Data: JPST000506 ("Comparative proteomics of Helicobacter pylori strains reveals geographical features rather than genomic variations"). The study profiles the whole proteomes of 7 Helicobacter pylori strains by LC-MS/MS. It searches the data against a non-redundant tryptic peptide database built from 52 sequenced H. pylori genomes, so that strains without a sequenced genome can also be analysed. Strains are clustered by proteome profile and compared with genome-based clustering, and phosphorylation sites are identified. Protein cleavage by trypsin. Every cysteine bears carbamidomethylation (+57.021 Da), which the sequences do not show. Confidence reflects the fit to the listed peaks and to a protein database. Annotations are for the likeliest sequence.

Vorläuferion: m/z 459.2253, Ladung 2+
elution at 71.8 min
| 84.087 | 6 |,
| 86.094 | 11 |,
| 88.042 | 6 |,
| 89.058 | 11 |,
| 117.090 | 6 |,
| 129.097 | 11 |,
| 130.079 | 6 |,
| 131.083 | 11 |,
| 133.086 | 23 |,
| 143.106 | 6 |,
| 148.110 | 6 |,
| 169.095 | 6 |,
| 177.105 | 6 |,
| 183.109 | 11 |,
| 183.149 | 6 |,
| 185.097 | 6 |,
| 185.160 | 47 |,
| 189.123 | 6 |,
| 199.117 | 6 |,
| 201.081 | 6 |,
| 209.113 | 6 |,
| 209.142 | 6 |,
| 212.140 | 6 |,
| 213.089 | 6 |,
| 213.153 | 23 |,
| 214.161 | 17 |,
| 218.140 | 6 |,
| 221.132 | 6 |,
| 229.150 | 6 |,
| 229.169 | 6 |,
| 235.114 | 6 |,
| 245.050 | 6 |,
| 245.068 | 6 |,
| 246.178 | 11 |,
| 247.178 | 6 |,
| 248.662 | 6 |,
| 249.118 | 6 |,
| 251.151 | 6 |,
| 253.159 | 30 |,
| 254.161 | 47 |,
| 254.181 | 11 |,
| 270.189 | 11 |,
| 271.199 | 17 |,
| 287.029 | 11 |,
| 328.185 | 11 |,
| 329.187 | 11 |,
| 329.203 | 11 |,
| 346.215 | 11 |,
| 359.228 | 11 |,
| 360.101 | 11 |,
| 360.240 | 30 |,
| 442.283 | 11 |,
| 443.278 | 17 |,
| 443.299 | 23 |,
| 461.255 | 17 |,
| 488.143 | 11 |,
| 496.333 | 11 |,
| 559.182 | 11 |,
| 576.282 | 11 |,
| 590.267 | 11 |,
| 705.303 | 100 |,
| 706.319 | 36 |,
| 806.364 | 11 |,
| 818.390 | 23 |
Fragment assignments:
ion	m/z
y3 +QAK	346.215
y5 +ED	590.267
y6 +D	705.303
y7 +I	818.390
b2 +VI	213.153
b3 +D	328.185
y3-NH3	329.187
a2	185.160
internal-DED	360.101
immonium L/I	86.094
Candidate: VIDEDQAK
Estimated confidence: strong, 90%
Close rivals: none in contention
Formula: C38H64N10O16 | Mass error: -15.4 ppm | Species: Helicobacter pylori | Order not shown by the fragments: E4-D5, Q6-K8